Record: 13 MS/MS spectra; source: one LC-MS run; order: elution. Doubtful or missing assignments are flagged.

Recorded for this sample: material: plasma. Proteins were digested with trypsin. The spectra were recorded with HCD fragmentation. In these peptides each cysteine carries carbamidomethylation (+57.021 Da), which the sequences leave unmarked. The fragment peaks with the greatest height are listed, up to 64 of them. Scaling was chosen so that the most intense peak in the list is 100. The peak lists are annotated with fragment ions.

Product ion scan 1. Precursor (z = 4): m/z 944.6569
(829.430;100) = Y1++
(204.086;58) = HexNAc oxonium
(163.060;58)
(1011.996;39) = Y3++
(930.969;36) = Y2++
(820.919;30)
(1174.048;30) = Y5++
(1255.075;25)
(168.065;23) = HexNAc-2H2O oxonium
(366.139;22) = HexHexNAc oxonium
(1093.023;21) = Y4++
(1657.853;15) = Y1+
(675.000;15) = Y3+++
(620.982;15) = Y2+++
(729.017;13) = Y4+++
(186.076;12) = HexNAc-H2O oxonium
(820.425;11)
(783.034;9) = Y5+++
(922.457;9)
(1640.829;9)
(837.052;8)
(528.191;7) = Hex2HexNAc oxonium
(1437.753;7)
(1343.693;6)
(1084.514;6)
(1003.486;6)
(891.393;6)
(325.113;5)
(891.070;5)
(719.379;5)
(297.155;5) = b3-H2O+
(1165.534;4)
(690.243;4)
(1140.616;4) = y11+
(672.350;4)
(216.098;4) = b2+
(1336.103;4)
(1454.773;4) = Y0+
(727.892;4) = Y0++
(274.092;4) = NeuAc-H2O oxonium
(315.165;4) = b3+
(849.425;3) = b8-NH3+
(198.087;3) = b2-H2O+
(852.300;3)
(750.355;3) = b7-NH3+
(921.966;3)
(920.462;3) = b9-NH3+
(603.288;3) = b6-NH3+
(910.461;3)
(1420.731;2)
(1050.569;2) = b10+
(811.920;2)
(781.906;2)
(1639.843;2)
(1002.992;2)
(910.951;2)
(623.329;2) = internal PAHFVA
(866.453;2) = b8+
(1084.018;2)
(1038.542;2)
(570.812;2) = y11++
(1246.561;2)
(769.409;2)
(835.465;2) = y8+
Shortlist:
  QSVPAHFVALN(HexNAc6Hex5NeuAc1)GSK at M+1: 90%
Calculated monoisotopic mass: 3773.6035 Da | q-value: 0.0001 | Observed mass: 3774.598 Da (M+1 peak)

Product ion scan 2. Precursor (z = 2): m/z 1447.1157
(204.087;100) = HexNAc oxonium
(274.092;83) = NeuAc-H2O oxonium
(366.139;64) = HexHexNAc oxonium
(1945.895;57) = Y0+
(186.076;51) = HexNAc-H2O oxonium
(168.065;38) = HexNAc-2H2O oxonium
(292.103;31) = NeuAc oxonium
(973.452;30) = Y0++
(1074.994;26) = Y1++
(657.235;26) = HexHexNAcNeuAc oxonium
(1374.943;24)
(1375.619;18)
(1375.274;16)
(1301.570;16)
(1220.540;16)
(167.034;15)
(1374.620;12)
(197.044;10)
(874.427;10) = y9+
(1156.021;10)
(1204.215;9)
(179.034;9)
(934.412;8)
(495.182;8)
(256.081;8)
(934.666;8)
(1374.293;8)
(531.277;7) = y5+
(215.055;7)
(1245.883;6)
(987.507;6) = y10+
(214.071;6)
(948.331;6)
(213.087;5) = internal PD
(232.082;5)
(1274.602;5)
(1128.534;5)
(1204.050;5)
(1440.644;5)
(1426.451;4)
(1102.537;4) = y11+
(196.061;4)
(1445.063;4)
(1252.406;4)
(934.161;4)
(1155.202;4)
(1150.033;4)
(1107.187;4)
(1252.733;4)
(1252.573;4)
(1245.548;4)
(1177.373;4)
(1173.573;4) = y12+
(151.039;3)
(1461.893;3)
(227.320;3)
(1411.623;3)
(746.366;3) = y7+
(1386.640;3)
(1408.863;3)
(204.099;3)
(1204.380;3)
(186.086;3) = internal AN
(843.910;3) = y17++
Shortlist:
  DGSPDVTTADIGANTPDATK plus O-linked sugar of composition HexNAc1Hex1NeuAc2 (+947.323 Da), site not determined: 90%
Observed mass: 2892.217 Da

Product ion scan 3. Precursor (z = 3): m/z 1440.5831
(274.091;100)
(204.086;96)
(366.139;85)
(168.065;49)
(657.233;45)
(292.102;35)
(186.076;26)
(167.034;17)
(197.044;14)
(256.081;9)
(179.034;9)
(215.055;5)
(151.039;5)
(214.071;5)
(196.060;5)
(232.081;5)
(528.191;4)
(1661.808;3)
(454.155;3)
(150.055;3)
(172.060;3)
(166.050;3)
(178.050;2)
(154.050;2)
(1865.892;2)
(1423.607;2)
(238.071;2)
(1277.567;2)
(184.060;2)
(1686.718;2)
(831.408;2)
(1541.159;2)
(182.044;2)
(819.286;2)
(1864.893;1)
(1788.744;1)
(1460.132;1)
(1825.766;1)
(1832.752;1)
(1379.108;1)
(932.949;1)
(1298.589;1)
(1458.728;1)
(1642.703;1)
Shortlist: unassigned
Observed mass: 4318.727 Da

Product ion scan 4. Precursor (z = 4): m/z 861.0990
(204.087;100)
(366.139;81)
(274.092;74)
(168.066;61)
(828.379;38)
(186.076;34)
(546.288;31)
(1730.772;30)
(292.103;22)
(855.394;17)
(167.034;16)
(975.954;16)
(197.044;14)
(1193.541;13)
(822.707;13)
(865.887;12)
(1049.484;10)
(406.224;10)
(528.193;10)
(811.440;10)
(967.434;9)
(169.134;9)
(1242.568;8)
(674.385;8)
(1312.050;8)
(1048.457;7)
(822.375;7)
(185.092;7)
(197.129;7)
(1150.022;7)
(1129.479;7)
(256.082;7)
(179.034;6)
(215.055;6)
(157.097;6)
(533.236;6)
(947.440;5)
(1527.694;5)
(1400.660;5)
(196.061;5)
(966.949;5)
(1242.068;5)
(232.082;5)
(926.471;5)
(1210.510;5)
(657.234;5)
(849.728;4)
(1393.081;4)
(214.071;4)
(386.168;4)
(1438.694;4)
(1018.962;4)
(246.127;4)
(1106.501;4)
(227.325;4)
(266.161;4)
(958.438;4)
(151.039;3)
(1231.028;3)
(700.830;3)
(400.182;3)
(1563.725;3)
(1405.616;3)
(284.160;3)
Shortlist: not identified
Observed mass: 3440.367 Da

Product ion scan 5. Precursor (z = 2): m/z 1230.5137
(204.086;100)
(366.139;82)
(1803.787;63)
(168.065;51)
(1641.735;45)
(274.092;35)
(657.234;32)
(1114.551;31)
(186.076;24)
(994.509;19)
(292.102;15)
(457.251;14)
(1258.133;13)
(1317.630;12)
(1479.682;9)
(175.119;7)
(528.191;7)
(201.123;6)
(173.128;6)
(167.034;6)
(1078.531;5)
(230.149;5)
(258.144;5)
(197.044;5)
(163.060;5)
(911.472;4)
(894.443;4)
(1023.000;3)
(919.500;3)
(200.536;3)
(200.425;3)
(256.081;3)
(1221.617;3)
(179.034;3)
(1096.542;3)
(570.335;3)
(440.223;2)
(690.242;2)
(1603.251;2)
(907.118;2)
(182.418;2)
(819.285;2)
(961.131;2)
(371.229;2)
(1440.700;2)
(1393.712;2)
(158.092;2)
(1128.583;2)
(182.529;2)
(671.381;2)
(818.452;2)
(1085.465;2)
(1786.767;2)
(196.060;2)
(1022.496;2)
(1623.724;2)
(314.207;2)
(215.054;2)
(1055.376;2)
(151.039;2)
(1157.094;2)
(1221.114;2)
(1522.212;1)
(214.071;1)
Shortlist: no peptide assigned
Observed mass: 2459.013 Da

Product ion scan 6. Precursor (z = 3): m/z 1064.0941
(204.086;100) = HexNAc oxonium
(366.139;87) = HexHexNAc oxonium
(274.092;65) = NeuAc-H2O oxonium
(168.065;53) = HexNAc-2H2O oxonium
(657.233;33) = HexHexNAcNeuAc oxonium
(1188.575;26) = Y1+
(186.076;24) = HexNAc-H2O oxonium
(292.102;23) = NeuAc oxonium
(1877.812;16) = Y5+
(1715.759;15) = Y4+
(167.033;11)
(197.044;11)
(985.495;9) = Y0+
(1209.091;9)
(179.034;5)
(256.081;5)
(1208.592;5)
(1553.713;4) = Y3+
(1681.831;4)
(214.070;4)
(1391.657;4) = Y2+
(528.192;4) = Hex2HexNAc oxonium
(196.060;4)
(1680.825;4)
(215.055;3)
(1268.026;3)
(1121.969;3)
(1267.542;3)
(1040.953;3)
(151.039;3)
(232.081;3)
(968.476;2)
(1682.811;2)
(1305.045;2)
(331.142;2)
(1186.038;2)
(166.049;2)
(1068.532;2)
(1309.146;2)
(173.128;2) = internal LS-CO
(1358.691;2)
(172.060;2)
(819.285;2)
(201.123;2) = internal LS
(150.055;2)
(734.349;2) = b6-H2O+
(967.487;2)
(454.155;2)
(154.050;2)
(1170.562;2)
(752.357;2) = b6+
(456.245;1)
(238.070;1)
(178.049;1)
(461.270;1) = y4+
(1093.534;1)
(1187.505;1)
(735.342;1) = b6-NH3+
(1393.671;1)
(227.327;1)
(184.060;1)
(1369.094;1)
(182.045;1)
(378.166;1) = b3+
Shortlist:
  ETFFN(HexNAc4Hex5NeuAc2)LSK: 90%
Calculated monoisotopic mass: 3189.2641 Da | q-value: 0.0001 | Observed mass: 3189.260 Da

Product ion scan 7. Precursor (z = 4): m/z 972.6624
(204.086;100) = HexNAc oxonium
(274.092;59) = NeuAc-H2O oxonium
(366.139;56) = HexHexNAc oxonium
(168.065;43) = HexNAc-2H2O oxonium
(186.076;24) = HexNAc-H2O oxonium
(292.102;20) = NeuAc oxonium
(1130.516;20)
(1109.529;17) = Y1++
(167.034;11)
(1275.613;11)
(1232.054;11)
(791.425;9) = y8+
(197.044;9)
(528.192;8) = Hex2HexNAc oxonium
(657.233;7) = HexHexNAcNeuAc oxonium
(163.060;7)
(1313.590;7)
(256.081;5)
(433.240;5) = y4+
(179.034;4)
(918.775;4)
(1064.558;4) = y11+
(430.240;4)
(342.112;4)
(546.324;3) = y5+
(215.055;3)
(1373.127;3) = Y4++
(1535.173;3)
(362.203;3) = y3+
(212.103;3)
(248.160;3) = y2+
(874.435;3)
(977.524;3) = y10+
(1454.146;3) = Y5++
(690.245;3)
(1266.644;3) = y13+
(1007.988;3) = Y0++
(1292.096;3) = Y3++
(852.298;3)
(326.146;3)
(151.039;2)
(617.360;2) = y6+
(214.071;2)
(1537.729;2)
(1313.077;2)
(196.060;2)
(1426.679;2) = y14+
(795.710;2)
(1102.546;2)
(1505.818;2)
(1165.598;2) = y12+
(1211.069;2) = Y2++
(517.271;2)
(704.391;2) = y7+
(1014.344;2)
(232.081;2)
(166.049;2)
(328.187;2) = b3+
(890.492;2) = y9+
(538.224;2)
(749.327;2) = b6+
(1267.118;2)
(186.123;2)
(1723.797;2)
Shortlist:
  VIDFN(HexNAc3Hex6NeuAc1)CTTSSVSSALANTK: 90%
Calculated monoisotopic mass: 3886.6182 Da | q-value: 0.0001 | Observed mass: 3886.620 Da

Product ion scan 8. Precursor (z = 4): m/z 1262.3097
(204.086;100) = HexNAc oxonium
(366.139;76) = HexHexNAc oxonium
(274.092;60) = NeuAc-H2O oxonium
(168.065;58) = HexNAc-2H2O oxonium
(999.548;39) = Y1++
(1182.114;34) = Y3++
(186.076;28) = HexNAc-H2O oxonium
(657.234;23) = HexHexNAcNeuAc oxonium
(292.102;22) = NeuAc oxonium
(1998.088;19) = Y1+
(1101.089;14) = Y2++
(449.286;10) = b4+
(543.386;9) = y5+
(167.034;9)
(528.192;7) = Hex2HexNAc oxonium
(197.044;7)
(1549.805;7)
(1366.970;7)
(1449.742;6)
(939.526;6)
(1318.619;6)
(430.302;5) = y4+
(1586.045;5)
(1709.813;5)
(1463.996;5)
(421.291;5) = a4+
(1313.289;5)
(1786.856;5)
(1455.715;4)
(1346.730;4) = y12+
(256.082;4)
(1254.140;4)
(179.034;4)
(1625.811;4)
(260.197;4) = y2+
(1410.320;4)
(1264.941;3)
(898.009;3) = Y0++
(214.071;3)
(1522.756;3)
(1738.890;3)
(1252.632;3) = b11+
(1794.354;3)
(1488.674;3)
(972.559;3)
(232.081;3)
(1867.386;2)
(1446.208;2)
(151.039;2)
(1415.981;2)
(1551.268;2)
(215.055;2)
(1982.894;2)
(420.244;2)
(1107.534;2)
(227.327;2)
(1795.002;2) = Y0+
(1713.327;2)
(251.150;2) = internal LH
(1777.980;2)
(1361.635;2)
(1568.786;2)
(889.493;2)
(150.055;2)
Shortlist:
  VVLHPNYSQVDIGLIK plus an N-glycan near 3251 Da; its composition is open: 90%
Observed mass: 5045.210 Da

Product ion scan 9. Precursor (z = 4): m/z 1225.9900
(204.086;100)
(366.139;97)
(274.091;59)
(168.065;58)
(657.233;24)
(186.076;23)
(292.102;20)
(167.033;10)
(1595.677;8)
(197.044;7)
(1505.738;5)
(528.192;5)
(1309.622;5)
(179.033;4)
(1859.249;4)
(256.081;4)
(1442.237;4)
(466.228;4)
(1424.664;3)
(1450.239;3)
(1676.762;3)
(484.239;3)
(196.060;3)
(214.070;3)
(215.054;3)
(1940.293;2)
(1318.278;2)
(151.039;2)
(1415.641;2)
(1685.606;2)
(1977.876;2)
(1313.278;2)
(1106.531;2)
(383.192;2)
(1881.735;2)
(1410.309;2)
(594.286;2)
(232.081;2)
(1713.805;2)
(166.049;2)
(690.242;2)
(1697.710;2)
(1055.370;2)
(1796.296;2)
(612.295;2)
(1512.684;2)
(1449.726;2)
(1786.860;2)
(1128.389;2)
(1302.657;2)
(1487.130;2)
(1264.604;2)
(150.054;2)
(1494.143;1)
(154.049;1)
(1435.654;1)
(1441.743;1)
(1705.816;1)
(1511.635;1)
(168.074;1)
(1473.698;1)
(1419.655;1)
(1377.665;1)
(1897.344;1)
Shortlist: none found
Observed mass: 4899.931 Da

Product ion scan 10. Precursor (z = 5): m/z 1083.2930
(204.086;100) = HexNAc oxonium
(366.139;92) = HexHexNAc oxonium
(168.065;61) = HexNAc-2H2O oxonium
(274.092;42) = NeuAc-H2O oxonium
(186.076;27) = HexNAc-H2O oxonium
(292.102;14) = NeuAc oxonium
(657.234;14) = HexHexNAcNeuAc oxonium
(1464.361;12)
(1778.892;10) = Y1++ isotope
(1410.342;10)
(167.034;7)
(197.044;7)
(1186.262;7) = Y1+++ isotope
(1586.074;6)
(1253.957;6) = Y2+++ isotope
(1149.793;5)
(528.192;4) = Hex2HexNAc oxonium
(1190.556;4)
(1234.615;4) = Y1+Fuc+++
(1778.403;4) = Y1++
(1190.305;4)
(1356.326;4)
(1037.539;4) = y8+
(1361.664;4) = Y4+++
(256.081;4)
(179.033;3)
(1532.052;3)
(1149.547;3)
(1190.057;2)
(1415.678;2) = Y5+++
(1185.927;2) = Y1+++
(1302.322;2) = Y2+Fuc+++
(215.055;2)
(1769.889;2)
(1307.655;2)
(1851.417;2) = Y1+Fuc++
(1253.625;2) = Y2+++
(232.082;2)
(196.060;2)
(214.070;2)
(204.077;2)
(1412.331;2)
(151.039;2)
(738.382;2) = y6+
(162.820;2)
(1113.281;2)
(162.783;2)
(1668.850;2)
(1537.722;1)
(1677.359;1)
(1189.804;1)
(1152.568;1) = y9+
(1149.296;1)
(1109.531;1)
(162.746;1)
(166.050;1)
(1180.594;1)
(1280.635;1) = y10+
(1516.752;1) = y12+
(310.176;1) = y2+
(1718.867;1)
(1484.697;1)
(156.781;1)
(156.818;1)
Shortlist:
  EEQFN(HexNAc4Hex5Fuc1NeuAc1)STFRVVSVLTVVHQDWLNGKEYK: 90%
Calculated monoisotopic mass: 5411.4237 Da | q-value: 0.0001 | Observed mass: 5411.429 Da

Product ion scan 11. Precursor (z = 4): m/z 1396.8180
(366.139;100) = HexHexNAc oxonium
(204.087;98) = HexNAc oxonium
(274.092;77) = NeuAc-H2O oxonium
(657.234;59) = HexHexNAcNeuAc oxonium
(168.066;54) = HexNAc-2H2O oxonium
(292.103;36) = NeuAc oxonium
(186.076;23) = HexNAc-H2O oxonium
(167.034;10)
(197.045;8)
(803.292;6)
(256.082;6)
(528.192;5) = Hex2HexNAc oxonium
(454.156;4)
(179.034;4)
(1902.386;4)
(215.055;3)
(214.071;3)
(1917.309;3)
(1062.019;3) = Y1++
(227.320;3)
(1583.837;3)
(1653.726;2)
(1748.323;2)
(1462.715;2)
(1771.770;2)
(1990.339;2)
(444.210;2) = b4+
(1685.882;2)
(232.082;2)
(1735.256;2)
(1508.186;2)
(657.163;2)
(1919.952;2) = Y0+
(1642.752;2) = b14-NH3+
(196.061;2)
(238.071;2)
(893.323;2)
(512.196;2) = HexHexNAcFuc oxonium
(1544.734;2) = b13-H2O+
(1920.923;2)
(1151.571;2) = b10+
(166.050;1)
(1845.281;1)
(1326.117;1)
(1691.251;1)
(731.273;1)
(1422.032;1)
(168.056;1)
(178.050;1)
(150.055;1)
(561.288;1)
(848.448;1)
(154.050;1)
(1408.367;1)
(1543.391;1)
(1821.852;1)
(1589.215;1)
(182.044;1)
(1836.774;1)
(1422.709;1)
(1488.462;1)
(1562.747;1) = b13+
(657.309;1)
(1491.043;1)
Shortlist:
  SVQEIQATFFYFTPN(HexNAc6Hex7Fuc1NeuAc4)K at M+1: 90%
Calculated monoisotopic mass: 5582.2321 Da | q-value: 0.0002 | Observed mass: 5583.243 Da (M+1 peak)

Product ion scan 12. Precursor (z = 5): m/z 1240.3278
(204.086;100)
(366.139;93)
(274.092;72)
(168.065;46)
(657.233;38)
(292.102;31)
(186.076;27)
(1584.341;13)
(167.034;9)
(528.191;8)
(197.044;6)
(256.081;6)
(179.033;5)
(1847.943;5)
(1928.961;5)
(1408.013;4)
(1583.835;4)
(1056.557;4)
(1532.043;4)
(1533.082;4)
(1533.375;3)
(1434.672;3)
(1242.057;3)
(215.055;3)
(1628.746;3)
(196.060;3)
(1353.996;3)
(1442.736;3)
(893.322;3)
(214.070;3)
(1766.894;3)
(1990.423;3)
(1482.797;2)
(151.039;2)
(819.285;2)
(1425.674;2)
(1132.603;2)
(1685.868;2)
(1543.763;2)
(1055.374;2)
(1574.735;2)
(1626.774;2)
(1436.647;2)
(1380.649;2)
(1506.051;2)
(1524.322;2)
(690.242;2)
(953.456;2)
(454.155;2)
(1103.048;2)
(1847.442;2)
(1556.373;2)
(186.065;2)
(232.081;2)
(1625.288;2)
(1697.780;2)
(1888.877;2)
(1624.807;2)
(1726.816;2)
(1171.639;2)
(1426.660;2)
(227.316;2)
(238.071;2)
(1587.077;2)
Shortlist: unknown
Observed mass: 6196.603 Da

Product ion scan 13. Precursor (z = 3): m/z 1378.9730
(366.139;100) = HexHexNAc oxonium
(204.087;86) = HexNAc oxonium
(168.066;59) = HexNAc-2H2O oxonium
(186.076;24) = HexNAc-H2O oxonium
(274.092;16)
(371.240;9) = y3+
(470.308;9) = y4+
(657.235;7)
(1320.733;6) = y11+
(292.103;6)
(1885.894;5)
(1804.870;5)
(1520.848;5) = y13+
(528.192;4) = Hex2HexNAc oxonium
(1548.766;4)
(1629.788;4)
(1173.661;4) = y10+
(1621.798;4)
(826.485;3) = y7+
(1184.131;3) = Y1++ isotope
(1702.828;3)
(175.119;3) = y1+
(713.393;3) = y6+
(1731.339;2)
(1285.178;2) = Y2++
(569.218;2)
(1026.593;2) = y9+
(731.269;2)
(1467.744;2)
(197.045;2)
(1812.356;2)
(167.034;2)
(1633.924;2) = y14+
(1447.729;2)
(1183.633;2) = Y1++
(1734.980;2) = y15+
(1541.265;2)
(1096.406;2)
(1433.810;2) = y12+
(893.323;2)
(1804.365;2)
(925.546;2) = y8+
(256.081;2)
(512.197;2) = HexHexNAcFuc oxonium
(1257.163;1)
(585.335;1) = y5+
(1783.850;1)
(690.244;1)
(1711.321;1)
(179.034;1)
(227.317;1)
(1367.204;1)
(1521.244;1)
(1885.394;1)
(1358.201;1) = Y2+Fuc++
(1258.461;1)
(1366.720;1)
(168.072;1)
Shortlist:
  VSNQTLSLFFTVLQDVPVR with an N-glycan of about 1972 Da, composition not settled: 90%
Observed mass: 4133.897 Da